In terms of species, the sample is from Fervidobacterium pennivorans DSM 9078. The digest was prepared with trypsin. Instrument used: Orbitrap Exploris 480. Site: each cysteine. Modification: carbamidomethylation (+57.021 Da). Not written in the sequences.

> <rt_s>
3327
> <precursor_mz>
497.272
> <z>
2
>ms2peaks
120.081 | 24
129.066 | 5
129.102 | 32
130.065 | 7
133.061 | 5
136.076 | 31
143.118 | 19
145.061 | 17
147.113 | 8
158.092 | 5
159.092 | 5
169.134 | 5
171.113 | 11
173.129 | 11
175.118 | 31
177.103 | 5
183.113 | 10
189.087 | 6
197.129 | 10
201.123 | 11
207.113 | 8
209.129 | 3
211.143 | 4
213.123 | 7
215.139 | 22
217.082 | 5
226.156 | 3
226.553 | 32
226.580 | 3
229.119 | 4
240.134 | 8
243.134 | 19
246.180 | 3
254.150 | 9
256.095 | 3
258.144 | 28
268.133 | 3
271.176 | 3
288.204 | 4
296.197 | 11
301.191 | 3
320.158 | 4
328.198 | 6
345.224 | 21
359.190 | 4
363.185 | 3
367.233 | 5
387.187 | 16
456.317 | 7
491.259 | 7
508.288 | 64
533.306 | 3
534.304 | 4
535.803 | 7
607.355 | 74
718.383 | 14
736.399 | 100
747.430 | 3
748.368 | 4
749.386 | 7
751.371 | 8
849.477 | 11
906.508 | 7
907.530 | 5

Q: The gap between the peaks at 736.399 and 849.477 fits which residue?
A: Gap 113.078: leucine or isoleucine (L/I), residue mass 113.084.

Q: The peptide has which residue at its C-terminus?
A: The residue is arginine (R).

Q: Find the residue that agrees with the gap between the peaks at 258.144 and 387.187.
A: That is a gap of 129.043, so it matches glutamate (E) (residue mass 129.043).

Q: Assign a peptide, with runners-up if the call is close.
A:
1. SGLEVYGIR, probability 99%

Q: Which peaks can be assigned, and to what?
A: 136.08 is immonium Y; 143.12 is GL-CO internal; 145.06 is b2; 158.09 is y1-NH3; 171.11 is GL internal; 175.12 is y1; 201.12 is EV-CO internal; 215.14 is LE-CO internal; 229.12 is EV internal; 240.13 is b3-H2O; 243.13 is LE internal; 258.14 is b3; 271.18 is y2-NH3; 288.20 is y2; 320.16 is VYG internal; 328.20 is y3-NH3; 345.22 is y3; 359.19 is a4; 387.19 is b4; 491.26 is y4-NH3; 508.29 is y4; 607.36 is y5; 718.38 is y6-H2O; 736.40 is y6; 849.48 is y7; 906.51 is y8

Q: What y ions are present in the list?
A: y1, y2, y3, y4, y5, y6, y7 and y8.